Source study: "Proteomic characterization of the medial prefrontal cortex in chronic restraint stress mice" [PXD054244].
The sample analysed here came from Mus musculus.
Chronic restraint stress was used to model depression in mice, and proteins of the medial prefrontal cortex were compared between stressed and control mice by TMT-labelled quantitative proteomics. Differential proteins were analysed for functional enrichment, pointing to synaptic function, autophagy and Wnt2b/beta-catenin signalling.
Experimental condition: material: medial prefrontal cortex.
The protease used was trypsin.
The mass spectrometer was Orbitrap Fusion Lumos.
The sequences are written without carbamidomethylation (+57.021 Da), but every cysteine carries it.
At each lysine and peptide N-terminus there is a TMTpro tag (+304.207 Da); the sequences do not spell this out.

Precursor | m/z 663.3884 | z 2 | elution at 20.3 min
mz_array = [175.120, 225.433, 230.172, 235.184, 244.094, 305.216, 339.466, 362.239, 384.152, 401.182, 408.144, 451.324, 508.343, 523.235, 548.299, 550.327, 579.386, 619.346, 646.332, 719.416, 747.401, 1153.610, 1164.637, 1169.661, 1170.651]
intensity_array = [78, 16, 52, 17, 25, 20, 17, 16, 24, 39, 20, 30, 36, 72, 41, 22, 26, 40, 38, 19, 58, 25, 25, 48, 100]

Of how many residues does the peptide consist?
Number of residues: 8.

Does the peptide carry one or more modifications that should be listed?
Modifications to report: none.

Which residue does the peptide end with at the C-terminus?
K (lysine).

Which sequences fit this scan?
- GGEAQAGK [99%]

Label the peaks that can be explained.
451.324: y1+
508.343: y2+
579.386: y3+
362.239: b1+
548.299: b3+
619.346: b4+
747.401: b5+
305.216: whole tag